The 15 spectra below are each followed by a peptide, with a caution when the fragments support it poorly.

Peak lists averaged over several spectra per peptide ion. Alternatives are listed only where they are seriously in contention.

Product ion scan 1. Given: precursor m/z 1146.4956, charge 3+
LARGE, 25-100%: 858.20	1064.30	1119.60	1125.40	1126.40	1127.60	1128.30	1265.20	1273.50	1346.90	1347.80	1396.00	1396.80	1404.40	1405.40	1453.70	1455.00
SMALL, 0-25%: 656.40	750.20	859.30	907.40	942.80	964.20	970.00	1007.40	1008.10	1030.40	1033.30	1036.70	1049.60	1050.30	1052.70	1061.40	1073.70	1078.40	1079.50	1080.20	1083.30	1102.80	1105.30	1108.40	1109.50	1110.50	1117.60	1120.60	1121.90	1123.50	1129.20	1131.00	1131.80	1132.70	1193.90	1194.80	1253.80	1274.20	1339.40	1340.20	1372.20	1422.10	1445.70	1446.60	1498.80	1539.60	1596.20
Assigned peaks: 656.40 is y5, 1078.40 is y9, 1498.80 is y12 +C(+57.02)ME, 858.20 is y14^2+ +TD, 907.40 is y15^2+ +V, 964.20 is y16^2+ +L, 1064.30 is y18^2+ +LS, 1121.90 is y19^2+ +D, 1193.90 is y21^2+ +SG, 1273.50 is y22^2+ +C(+57.02), 1346.90 is y23^2+ +M(+15.99), 1404.40 is y24^2+ +N, 1453.70 is y25^2+ +V, 1061.40 is y9-NH3, 1007.40 is y17^2+ or y26^3+
Putative peptide: AMESLVNM(+15.99)C(+57.02)SGDLSLVTDC(+57.02)MEHALTSC(+57.02)HPR 70%; or AM(+15.99)ESLVNMC(+57.02)SGDLSLVTDC(+57.02)MEHALTSC(+57.02)HPR 20%
Species: Rattus norvegicus

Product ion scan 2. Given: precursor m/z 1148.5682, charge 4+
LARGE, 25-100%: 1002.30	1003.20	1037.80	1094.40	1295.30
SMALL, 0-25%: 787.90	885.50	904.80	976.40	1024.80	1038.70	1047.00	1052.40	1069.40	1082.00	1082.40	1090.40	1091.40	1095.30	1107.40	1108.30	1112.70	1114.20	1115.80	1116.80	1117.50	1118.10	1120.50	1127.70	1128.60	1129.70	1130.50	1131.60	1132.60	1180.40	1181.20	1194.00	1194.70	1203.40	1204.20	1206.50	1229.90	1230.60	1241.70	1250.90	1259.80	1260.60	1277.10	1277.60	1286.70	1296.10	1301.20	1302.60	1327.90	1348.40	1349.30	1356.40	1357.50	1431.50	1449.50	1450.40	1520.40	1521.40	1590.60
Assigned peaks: 1002.30 is y18^2+, 1037.80 is y19^2+ +A, 1094.40 is y20^2+ +L, 1129.70 is y21^2+ +A, 1327.90 is y25^2+, 1356.40 is y26^2+ +G, 976.40 is b11, 1348.40 is b15, 1520.40 is b17 +TA, 1259.80 is b28^2+, 1295.30 is b29^2+ +A, 1431.50 is b16-H2O, 1116.80 is y10 or b25^2+, 1349.30 is b15 isotope, 1521.40 is b17 isotope
Putative peptide: GGSDETSEGGVEDGATASSGEGPVVTALAPMTVPDVFPHLPLIAISR 90%
Modified residues: none
Calculated monoisotopic mass: 4590.2436 Da
Matched intensity: 49%
Bonds covered: 9 of 46
Species: Rattus norvegicus

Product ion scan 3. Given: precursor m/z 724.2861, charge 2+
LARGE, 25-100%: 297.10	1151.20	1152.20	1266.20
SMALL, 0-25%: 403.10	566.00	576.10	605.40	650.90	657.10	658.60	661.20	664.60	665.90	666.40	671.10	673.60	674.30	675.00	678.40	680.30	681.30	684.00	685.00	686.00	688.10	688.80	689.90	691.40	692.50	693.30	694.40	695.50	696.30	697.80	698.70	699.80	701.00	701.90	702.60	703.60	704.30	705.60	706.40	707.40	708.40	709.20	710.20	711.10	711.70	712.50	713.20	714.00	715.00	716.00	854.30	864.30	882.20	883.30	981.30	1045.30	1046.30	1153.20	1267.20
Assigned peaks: 297.10 is y2 +DY, 882.20 is y8, 1045.30 is y9 +Y, 403.10 is b3 +E(-18.01)YQ, 566.00 is b4 +Y, 981.30 is b8, 1151.20 is b10 +GI, 1266.20 is b11 +D, 864.30 is y8-H2O, 715.00 is precursor-H2O^2+, 883.30 is y8 isotope, 1046.30 is y9 isotope, 1152.20 is b10 isotope, 1267.20 is b11 isotope
Putative peptide: E(-18.01)YQYGDDQGIDY 99%
Modified residues: cyclisation to pyroglutamate on E1
Calculated monoisotopic mass: 1446.5576 Da
Matched intensity: 42%
Bonds covered: 5 of 11
Species: Rattus norvegicus

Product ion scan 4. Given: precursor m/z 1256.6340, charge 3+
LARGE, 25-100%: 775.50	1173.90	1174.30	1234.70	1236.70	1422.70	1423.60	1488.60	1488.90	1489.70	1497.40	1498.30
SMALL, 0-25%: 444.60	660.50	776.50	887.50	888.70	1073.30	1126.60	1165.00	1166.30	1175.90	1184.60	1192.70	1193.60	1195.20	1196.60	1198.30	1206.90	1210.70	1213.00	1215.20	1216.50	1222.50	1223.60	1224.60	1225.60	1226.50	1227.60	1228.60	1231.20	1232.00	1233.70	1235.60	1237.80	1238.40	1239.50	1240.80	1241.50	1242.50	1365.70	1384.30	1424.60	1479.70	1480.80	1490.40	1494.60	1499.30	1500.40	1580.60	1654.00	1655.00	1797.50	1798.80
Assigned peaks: 887.50 is y7, 1173.90 is y21^2+, 1231.20 is y22^2+ +D, 1497.40 is y27^2+, 1654.00 is y30^2+ +PTD, 775.50 is b7, 1236.70 is b11, 1422.70 is b13 +AD, 1797.50 is b33^2+, 660.50 is y5 or b6, 776.50 is b7 isotope, 1237.80 is b11 isotope, 1423.60 is b13 isotope
Putative peptide: ASFRPTDQVAYADASPFLVLSEASLEDLNSRLER 90%
Modified residues: none
Calculated monoisotopic mass: 3766.8802 Da
Matched intensity: 31%
Bonds covered: 7 of 33

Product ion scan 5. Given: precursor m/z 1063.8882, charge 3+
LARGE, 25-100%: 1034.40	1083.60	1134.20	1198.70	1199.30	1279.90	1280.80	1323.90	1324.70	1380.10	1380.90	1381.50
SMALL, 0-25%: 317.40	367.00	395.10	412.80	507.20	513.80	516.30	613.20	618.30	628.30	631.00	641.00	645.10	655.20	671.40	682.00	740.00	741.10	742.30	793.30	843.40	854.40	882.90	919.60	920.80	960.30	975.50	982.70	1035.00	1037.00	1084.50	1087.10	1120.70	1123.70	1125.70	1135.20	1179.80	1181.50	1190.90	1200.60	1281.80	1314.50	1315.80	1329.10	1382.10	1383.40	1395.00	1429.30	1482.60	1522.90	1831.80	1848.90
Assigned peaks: 628.30 is y6, 671.40 is y12^2+, 740.00 is y13^2+ +H, 919.60 is y16^2+ +MEV, 1034.40 is y18^2+ +TQ, 1083.60 is y19^2+ +V, 1134.20 is y20^2+ +T, 1198.70 is y21^2+ +E, 1279.90 is y22^2+ +Y, 1323.90 is y23^2+ +S, 882.90 is y23^3+, 1380.10 is y24^2+ +L, 920.80 is y24^3+, 982.70 is y26^3+ +SV, 1123.70 is b10, 1848.90 is b16, 1395.00 is b24^2+, 1831.80 is b16-NH3, 516.30 is a5, 854.40 is y8 or y15^2+
Putative peptide: EDSVLSYETVTQMEVHYARPIIILGPTK 99%
Modified residues: none
Calculated monoisotopic mass: 3188.6428 Da
Matched intensity: 47%
Bonds covered: 13 of 27
Species: Rattus norvegicus

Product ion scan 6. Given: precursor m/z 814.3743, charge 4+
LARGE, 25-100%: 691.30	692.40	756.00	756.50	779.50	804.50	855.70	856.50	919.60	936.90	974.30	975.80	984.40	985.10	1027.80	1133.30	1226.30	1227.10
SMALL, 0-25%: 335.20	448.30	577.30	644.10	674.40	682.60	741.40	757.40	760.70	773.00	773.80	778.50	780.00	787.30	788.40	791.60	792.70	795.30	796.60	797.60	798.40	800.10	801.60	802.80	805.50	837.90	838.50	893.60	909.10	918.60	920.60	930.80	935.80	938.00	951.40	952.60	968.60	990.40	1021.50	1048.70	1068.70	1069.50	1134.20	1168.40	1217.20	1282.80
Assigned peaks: 335.20 is y2 +C(+57.02)R, 448.30 is y3 +L, 577.30 is y4 +E, 691.30 is y5 +N, 804.50 is y6 +I, 919.60 is y7 +D, 990.40 is y8 +A, 773.00 is y13^2+, 984.40 is b18^2+, 1068.70 is b20^2+ +PA, 1133.30 is b21^2+ +E, 779.50 is b22^3+ +A, 1226.30 is b23^2+ +D, 1282.80 is b24^2+ +I, 974.30 is b27^3+ +NEL, 1027.80 is b28^3+ +C(+57.02), 674.40 is y5-NH3, 1217.20 is b23-H2O^2+, 756.00 is b14^2+ or b21^3+, 855.70 is b24^3+ or b16^2+, 692.40 is y5 isotope, 920.60 is y7 isotope
Putative peptide: EEPPRDDAAVETAEEAKEPAEADINELC(+57.02)R 90%
Modified residues: carbamidomethylation on C28
Calculated monoisotopic mass: 3253.4681 Da
Matched intensity: 47%
Bonds covered: 11 of 28
Species: Rattus norvegicus

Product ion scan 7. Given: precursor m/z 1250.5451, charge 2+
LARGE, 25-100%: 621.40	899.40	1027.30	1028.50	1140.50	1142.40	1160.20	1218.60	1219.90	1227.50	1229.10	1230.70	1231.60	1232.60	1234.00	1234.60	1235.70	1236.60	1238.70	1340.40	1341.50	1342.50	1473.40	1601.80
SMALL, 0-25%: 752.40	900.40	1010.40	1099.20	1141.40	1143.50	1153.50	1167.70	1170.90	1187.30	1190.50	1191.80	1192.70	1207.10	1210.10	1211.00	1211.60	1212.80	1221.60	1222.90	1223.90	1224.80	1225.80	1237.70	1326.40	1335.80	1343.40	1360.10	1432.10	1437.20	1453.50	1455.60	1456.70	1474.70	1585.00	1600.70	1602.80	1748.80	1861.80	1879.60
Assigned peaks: 621.40 is y5, 752.40 is y6 +M, 899.40 is y7 +M(+15.99), 1027.30 is y8 +Q, 1140.50 is y9 +L, 1340.40 is y11 +SL, 1453.50 is y12 +L, 1600.70 is y13 +F, 1160.20 is b9, 1473.40 is b12 +SLL, 1601.80 is b13 +Q, 1748.80 is b14 +M(+15.99), 1879.60 is b15 +M, 1010.40 is y8-NH3, 1142.40 is b9-H2O, 1455.60 is b12-H2O, 1861.80 is b15-H2O, 1028.50 is y8 isotope, 1141.40 is y9 isotope, 1143.50 is b9-H2O isotope, 1341.50 is y11 isotope, 1456.70 is b12-H2O isotope, 1602.80 is b13 isotope
Putative peptide: FDYEDTEFLSLLQM(+15.99)MGQM(+15.99)NR 85%; or something unlisted 15%
Modified residues: oxidation on M14 and oxidation on M18
Calculated monoisotopic mass: 2499.0756 Da
Matched intensity: 37%
Bonds covered: 8 of 19
Species: Rattus norvegicus

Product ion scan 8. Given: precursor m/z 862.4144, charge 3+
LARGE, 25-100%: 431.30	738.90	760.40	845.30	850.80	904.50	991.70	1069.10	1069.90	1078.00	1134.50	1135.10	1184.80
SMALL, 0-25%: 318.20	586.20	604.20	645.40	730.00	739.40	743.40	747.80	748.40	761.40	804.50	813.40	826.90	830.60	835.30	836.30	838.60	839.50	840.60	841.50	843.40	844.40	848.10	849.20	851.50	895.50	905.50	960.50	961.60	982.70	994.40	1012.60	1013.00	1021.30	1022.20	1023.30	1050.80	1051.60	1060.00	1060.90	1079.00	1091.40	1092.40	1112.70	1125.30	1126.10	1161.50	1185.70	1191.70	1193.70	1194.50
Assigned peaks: 318.20 is y3 +NGK, 431.30 is y4 +I, 645.40 is y6 +TI, 760.40 is y7 +D, 960.50 is y9 +SI, 991.70 is y18^2+, 1193.70 is y22^2+, 604.20 is b6, 747.80 is b14^2+, 813.40 is b15^2+ +M, 1078.00 is b20^2+, 1134.50 is b21^2+ +I, 1191.70 is b22^2+ +N, 743.40 is y7-NH3, 586.20 is b6-H2O, 738.90 is b14-H2O^2+, 804.50 is b15-H2O^2+, 904.50 is b17-H2O^2+, 1012.60 is b19-H2O^2+, 1069.10 is b20-H2O^2+, 761.40 is y7 isotope, 961.60 is y9 isotope
Putative peptide: AQTSSEPSAEEYTLMSIDTIINGK 90%
Modified residues: none
Calculated monoisotopic mass: 2584.2214 Da
Matched intensity: 45%
Bonds covered: 9 of 23
Species: Rattus norvegicus

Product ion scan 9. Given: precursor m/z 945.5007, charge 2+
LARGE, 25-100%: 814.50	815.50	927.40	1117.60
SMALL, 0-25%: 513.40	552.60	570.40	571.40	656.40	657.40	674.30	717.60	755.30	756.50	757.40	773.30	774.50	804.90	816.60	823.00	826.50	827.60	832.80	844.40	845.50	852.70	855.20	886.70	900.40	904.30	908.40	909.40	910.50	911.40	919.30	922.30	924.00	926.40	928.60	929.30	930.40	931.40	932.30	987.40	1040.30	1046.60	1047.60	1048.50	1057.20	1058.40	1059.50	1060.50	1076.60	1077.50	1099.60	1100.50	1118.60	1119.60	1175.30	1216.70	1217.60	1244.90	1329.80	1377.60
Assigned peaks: 513.40 is y5, 570.40 is y6 +G, 814.50 is y8 +PF, 1046.60 is y10 +TM, 1117.60 is y11 +A, 1216.70 is y12 +V, 1329.80 is y13 +L, 674.30 is b6, 773.30 is b7 +V, 844.40 is b8 +A, 1076.60 is b10 +TM, 1099.60 is y11-H2O, 656.40 is b6-H2O, 755.30 is b7-H2O, 826.50 is b8-H2O, 571.40 is y6 isotope, 815.50 is y8 isotope, 845.50 is b8 isotope, 1047.60 is y10 isotope, 1077.50 is b10 isotope, 1118.60 is y11 isotope, 1217.60 is y12 isotope
Putative peptide: EFVGQLVATMPFGPGALR 90%
Modified residues: none
Calculated monoisotopic mass: 1888.9869 Da
Matched intensity: 60%
Bonds covered: 7 of 17
Species: Rattus norvegicus

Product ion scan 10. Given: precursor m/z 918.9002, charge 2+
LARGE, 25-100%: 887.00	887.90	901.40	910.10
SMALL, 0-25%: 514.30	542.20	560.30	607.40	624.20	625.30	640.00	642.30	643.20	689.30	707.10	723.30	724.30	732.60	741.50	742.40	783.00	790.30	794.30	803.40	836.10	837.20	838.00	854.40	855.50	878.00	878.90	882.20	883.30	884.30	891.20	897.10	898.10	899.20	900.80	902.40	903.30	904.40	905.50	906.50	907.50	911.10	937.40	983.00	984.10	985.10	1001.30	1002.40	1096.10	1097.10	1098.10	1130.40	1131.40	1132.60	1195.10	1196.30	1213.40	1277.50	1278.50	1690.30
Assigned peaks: 514.30 is y4, 642.30 is y5 +Q, 741.50 is y6 +V, 854.40 is y7 +L, 1001.30 is y8 +F, 1130.40 is y9 +E, 1277.50 is y10 +M(+15.99), 732.60 is y11^2+ +W, 783.00 is y12^2+ +T, 707.10 is b5, 836.10 is b6 +E, 983.00 is b7 +F, 1096.10 is b8 +L, 1195.10 is b9 +V, 624.20 is y5-H2O, 625.30 is y5-NH3, 724.30 is y6-NH3, 542.20 is b4-H2O, 910.10 is precursor-H2O^2+, 643.20 is y5 isotope, 742.40 is y6 isotope, 837.20 is b6 isotope, 855.50 is y7 isotope, 984.10 is b7 isotope, 1002.40 is y8 isotope, 1097.10 is b8 isotope, 1131.40 is y9 isotope, 1278.50 is y10 isotope
Putative peptide: C(+39.99)ETWM(+15.99)EFLVQTEHK 99%
Modified residues: cyclised carbamidomethylation on C1 and oxidation on M5
Calculated monoisotopic mass: 1835.7859 Da
Matched intensity: 45%
Bonds covered: 9 of 13

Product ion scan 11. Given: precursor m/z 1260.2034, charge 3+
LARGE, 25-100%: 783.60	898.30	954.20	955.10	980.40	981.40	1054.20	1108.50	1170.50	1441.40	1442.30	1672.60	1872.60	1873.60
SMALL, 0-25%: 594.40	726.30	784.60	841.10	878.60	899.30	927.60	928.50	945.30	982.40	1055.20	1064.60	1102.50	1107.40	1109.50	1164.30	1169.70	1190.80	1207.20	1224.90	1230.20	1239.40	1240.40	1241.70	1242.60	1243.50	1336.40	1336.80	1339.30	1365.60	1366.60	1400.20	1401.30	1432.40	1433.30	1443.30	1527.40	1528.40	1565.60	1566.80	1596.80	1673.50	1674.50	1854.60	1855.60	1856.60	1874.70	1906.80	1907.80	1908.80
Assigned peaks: 594.40 is y4, 980.40 is y7 +PC(+57.02)E, 1108.50 is y8 +K, 1365.60 is y11 +SGL, 783.60 is y13^2+ +SI, 841.10 is y14^2+ +D, 1906.80 is y16 +PE, 954.20 is y16^2+, 1054.20 is y18^2+ +TV, 1190.80 is y21^2+ +ASD, 1339.30 is y23^2+ +HC(+57.02), 1441.40 is y25^2+ +GF, 1527.40 is y27^2+ +GD, 726.30 is b6, 898.30 is b8 +GD, 1239.40 is b11 +GFH, 1672.60 is b15, 1872.60 is b17 +TV, 1107.40 is b20^2+ +PED, 1336.40 is b25^2+, 1400.20 is b26^2+ +K, 899.30 is b8 isotope, 981.40 is y7 isotope, 1109.50 is y8 isotope, 1240.40 is b11 isotope, 1366.60 is y11 isotope, 1673.50 is b15 isotope, 1873.60 is b17 isotope, 1907.80 is y16 isotope
Putative peptide: C(+39.99)QPGYHGDGFHC(+57.02)ASDTVPEDSISGLKPC(+57.02)EYQQR 99%
Modified residues: cyclised carbamidomethylation on C1, carbamidomethylation on C12 and carbamidomethylation on C28
Calculated monoisotopic mass: 3777.5882 Da
Matched intensity: 61%
Bonds covered: 13 of 32
Species: Rattus norvegicus

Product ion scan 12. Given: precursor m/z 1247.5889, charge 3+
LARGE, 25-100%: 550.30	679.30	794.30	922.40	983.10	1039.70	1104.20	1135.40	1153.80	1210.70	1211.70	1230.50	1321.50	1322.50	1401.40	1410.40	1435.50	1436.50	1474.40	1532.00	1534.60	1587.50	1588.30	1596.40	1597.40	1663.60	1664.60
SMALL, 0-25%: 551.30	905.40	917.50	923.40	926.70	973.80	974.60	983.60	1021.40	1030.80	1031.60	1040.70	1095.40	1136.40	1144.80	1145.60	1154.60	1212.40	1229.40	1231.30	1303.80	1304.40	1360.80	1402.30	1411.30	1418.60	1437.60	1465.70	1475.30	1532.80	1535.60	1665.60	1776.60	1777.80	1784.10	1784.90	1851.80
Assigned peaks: 550.30 is y4, 679.30 is y5 +E, 794.30 is y6 +D, 922.40 is y7 +Q, 1021.40 is y8 +V, 1135.40 is y9 +N, 1321.50 is y11 +GE, 1435.50 is y12 +N, 1534.60 is y13 +V, 1663.60 is y14 +E, 1776.60 is y15 +I, 1851.80 is b18, 926.70 is b18^2+, 983.10 is b19^2+ +I, 1039.70 is b20^2+ +I, 1104.20 is b21^2+ +E, 1153.80 is b22^2+ +V, 1210.70 is b23^2+ +N, 1303.80 is b25^2+ +GE, 1360.80 is b26^2+ +N, 1410.40 is b27^2+ +V, 1474.40 is b28^2+ +Q, 1532.00 is b29^2+ +D, 1596.40 is b30^2+ +E, 1784.10 is b33^2+ +PYD, 905.40 is y7-NH3, 1304.40 is y11-NH3, 1418.60 is y12-NH3, 917.50 is b18-H2O^2+, 1144.80 is b22-H2O^2+, 1401.40 is b27-H2O^2+, 551.30 is y4 isotope, 923.40 is y7 isotope, 1136.40 is y9 isotope, 1322.50 is y11 isotope, 1436.50 is y12 isotope, 1535.60 is y13 isotope, 1664.60 is y14 isotope
Putative peptide: EVQQGGPADKAGLENEDIIIEVNGENVQDEPYDR 90%
Modified residues: none
Calculated monoisotopic mass: 3739.7449 Da
Matched intensity: 69%
Bonds covered: 13 of 33
Species: Rattus norvegicus

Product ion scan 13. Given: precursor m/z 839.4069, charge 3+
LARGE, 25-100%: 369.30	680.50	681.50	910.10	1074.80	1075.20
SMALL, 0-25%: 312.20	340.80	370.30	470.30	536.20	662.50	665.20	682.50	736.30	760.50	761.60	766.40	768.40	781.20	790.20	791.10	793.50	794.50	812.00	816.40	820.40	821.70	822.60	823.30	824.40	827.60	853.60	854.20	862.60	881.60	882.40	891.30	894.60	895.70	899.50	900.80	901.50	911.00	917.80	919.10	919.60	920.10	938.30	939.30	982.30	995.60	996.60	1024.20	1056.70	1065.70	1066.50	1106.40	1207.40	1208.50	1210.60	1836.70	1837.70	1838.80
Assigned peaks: 680.50 is y6, 340.80 is y6^2+, 793.50 is y7 +L, 790.20 is y13^2+, 891.30 is y15^2+ +DS, 1207.40 is y20^2+, 665.20 is b5, 736.30 is b6 +A, 938.30 is b8 +DS, 862.60 is b14^2+, 1836.70 is b15 +L, 919.10 is b15^2+, 853.60 is b14-H2O^2+, 910.10 is b15-H2O^2+, 823.30 is a7, 681.50 is y6 isotope, 794.50 is y7 isotope, 939.30 is b8 isotope, 1837.70 is b15 isotope
Putative peptide: CWM(+15.99)IDADSRPKFKELAAEFSR 90%
Modified residues: oxidation on M3
Calculated monoisotopic mass: 2515.1988 Da
Matched intensity: 53%
Bonds covered: 6 of 20
Species: Rattus norvegicus

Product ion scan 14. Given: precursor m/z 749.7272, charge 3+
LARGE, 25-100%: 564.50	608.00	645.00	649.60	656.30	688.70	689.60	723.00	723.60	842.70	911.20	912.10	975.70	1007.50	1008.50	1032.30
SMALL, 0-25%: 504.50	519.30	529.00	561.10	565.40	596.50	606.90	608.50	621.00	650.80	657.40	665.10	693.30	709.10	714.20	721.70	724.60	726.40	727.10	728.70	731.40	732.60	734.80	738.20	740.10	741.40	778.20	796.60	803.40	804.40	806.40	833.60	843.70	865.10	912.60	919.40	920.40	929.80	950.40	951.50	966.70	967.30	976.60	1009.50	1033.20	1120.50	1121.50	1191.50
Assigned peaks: 519.30 is y4, 656.30 is y5 +H, 803.40 is y6 +F, 950.40 is y7 +F, 1007.50 is y8 +G, 1120.50 is y9 +L, 596.50 is y10^2+ +A, 665.10 is y11^2+ +H, 778.20 is y13^2+ +IL, 842.70 is y14^2+ +E, 911.20 is y15^2+ +H, 608.00 is y15^3+, 975.70 is y16^2+ +E, 1032.30 is y17^2+ +I, 688.70 is y17^3+, 693.30 is b6, 806.40 is b7 +I, 529.00 is b9^2+ +LH, 564.50 is b10^2+ +A, 621.00 is b11^2+ +L, 649.60 is b12^2+ +G, 723.00 is b13^2+ +F, 796.60 is b14^2+ +F, 865.10 is b15^2+ +H, 929.80 is b16^2+ +E, 657.40 is y5 isotope, 804.40 is y6 isotope, 951.50 is y7 isotope, 1008.50 is y8 isotope, 1121.50 is y9 isotope
Putative peptide: AIIEHEILHALGFFHEQSR 99%
Modified residues: none
Calculated monoisotopic mass: 2246.1596 Da
Matched intensity: 63%
Bonds covered: 15 of 18
Species: Rattus norvegicus

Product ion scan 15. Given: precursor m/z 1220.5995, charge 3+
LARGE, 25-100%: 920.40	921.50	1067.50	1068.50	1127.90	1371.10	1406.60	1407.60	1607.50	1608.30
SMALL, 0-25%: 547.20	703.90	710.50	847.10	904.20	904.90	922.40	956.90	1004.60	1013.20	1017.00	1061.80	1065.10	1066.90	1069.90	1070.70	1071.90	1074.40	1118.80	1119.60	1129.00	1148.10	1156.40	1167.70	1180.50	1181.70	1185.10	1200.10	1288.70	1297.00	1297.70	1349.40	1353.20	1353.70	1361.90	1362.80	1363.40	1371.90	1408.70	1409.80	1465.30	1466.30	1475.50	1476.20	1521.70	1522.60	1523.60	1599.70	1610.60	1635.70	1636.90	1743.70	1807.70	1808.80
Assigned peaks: 547.20 is y5, 920.40 is y8 +PIY, 1067.50 is y9 +F, 1180.50 is y10 +L, 1406.60 is y12 +PE, 703.90 is y12^2+, 1521.70 is y13 +D, 1635.70 is y14 +N, 1353.20 is y23^2+, 1607.50 is y28^2+, 1071.90 is y28^3+, 1610.60 is b15, 956.90 is b17^2+ +WD, 1013.20 is b18^2+ +L, 1069.90 is b19^2+ +N, 1127.90 is b20^2+ +D, 1297.00 is b23^2+ +PEL, 1371.10 is b24^2+ +F, 1476.20 is b26^2+ +PI, 921.50 is y8 isotope, 1068.50 is y9 isotope, 1181.70 is y10 isotope, 1407.60 is y12 isotope, 1522.60 is y13 isotope
Putative peptide: ELGFPGIQIGSHINM(+15.99)WDLNDPELFPIYTAAER 90%
Modified residues: oxidation on M15
Calculated monoisotopic mass: 3658.7766 Da
Matched intensity: 62%
Bonds covered: 12 of 31
Species: Rattus norvegicus

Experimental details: The sample originates from Rattus norvegicus. Ion dissociation was performed by CID. Fragment m/z values are accurate only to about 0.5.